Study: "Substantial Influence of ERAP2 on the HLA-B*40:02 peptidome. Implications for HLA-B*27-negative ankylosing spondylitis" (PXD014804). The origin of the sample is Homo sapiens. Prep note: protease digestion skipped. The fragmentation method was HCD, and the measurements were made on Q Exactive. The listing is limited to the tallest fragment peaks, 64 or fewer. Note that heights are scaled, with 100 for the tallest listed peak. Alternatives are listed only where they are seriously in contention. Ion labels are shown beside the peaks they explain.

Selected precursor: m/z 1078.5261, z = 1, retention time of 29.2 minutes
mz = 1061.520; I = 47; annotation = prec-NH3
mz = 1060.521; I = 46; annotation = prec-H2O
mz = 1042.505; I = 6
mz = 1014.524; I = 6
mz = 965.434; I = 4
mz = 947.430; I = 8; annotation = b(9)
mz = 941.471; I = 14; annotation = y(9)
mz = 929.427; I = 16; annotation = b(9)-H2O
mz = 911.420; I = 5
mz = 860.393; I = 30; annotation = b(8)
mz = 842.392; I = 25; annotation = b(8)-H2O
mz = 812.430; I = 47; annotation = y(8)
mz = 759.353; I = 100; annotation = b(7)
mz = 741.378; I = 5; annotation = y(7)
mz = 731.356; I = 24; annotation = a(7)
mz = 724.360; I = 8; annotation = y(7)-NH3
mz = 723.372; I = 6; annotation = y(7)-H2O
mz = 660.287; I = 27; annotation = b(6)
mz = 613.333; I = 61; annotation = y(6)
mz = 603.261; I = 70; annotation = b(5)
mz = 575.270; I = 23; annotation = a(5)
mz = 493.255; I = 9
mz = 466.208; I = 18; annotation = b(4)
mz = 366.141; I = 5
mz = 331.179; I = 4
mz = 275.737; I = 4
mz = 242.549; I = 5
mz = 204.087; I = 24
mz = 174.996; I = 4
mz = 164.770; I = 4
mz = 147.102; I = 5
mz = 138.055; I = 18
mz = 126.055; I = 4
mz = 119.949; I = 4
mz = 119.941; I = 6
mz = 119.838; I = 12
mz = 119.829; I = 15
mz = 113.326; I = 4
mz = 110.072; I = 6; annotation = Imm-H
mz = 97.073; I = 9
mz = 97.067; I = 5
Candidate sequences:
1) HEAQHGVTSL (prob. 0.99)
PTMs: none
Chemical formula: C45H71N15O16
Monoisotopic mass: 1077.5203 Da
Explained intensity: 78%
Cleavages seen: 9 of 9
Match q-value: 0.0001
Observed mass: 1077.519 Da